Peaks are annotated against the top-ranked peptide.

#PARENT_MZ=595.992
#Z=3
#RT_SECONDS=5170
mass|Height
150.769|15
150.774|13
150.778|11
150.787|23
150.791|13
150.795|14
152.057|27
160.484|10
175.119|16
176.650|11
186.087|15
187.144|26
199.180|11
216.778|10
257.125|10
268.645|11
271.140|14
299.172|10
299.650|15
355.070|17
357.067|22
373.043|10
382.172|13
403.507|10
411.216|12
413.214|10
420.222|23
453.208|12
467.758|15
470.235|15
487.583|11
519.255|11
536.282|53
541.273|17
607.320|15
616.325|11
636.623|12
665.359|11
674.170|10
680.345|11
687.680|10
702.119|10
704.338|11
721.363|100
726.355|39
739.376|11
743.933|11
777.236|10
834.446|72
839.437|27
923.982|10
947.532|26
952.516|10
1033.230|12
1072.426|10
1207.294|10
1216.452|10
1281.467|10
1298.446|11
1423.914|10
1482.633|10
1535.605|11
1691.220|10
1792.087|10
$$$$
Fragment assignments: 175.119 [y1] | 186.087 [GQ internal] | 257.125 [AGQ internal] | 268.645 [y4²⁺] | 271.140 [b3] | 299.172 [GQL internal] | 382.172 [b4-NH3] | 453.208 [b5-NH3] | 470.235 [b5] | 519.255 [y4-NH3] | 536.282 [y4] | 541.273 [b6] | 607.320 [y5] | 704.338 [y6-NH3] | 721.363 [y6] | 726.355 [b8] | 834.446 [y7] | 839.437 [b9] | 947.532 [y8] | 952.516 [b10]
Suggested sequence: QAAQAAGQLLLNAPTYR, confident
PTMs: none | Explained intensity: 47% | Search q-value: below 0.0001 | Protein: Ubiquitin carboxyl-terminal hydrolase (CHLRE_02g080350v5, A0A2K3E0J5) | Residues: 93-109 | Taxon: Chlamydomonas reinhardtii | Precursor neutral mass: 1784.954 Da | Order not shown by the fragments: Q1-A3, Q4-A5, G7-Q8, P14-Y16

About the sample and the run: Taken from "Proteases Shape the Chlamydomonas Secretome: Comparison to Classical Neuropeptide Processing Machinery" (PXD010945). Species: Chlamydomonas reinhardtii. Recorded for this sample: material: soluble secretome of mating gametes; extract: SDS-PAGE gel slice, tryptic digest. Digest: trypsin. The instrument in this experiment was Orbitrap Fusion.